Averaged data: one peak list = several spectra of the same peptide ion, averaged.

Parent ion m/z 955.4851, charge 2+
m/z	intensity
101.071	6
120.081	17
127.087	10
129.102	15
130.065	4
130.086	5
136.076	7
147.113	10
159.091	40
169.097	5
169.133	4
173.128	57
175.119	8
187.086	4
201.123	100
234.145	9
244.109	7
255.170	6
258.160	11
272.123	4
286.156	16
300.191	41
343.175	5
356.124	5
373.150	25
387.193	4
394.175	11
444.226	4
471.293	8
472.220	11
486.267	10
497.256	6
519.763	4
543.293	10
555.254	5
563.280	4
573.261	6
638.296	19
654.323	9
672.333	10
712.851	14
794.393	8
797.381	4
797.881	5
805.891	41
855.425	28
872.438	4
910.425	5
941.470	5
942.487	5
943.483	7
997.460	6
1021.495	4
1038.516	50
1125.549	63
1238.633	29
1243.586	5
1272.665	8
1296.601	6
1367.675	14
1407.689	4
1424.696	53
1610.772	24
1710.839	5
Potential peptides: {"TVVWGEISPFRPFC[+57.0215]SK": "99%"}
PTMs: carbamidomethylation on C14; Calculated mass: 1908.9556 Da; Bonds covered: 13 of 15; From protein: DNA gyrase inhibitor YacG (yacG, P0A8H8); Protein positions: 15-30; Species: Escherichia coli
Marked peaks:
101.071	6	?
120.081	17	imm. F
127.087	10	?
129.102	15	y1-18
130.065	4	?
130.086	5	y1-17
136.076	7	?
147.113	10	y1
159.091	40	imm. W
169.097	5	?
169.133	4	?
173.128	57	a2
175.119	8	?
187.086	4	?
201.123	100	b2
234.145	9	y2
244.109	7	int(WG)
255.170	6	?
258.160	11	int(VW-28)
272.123	4	?
286.156	16	int(VW)
300.191	41	b3
343.175	5	int(VWG)
356.124	5	?
373.150	25	int(WGE)
387.193	4	int(GEIS)
394.175	11	y3
444.226	4	?
471.293	8	?
472.220	11	int(VWGE)
486.267	10	b4
497.256	6	?
519.763	4	y8^2+
543.293	10	b5
555.254	5	?
563.280	4	y9^2+
573.261	6	?
638.296	19	y5
654.323	9	b6-18
672.333	10	b6
712.851	14	y12^2+
794.393	8	y6
797.381	4	y13-17^2+
797.881	5	y13-17^2+ isotope
805.891	41	y13^2+
855.425	28	y14^2+
872.438	4	?
910.425	5	?
941.470	5	y7
942.487	5	y7 isotope
943.483	7	?
997.460	6	?
1021.495	4	y8-17
1038.516	50	y8
1125.549	63	y9
1238.633	29	y10
1243.586	5	?
1272.665	8	b11
1296.601	6	?
1367.675	14	y11
1407.689	4	?
1424.696	53	y12
1610.772	24	y13
1710.839	5	?

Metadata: The specimen is from Escherichia coli. How were the ions fragmented? By HCD.